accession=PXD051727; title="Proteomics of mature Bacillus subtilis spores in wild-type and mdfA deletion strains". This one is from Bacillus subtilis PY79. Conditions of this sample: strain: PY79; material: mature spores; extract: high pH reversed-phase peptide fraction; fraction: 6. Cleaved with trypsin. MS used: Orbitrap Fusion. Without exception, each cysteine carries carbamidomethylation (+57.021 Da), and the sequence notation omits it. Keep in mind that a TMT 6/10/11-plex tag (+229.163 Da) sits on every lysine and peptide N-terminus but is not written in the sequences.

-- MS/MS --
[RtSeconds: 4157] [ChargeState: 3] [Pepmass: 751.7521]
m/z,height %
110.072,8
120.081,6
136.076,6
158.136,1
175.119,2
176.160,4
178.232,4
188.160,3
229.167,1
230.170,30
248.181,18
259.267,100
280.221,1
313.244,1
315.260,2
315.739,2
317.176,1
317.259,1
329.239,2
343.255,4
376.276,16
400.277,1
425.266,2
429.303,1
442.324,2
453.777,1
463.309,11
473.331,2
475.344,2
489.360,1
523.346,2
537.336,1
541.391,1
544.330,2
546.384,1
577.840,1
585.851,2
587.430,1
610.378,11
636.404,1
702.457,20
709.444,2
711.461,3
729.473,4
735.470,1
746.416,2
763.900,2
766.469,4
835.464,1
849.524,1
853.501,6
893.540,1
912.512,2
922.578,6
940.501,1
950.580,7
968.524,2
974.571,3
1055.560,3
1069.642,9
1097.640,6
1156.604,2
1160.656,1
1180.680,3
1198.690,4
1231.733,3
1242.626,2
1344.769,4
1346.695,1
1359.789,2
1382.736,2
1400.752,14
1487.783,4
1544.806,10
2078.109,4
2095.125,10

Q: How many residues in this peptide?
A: 14 amino acid residues.

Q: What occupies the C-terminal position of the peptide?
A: Lysine, i.e. K.

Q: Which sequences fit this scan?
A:
#1 KDFTFTSDSGVFSK - confident

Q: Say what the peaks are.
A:
Imm-F: 120.081
whole tag: 230.170
y1: 376.276
b3^2: 425.266
y2: 463.309
b1: 587.430
y3: 610.378
b2: 702.457
y4: 709.444
b10-18^2: 763.900
y5: 766.469
b3: 849.524
y6: 853.501
a4: 922.578
b4: 950.580
y7: 968.524
y8: 1055.560
a5: 1069.642
b5: 1097.640
y9: 1156.604
b6-18: 1180.680
b6: 1198.690
b8-18: 1382.736
b8: 1400.752
b9: 1487.783
b10: 1544.806

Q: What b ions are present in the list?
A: b1, b2, b3, b4, b5, b6, b8, b9 and b10.

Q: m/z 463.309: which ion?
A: That peak, m/z 463.309, is y2: the last 2 residues (SK), charge 1+.

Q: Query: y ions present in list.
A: y1, y2, y3, y4, y5, y6, y7, y8 and y9.

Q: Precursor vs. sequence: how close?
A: Calculation gives m/z 751.7505, hence an error of +2.1 ppm.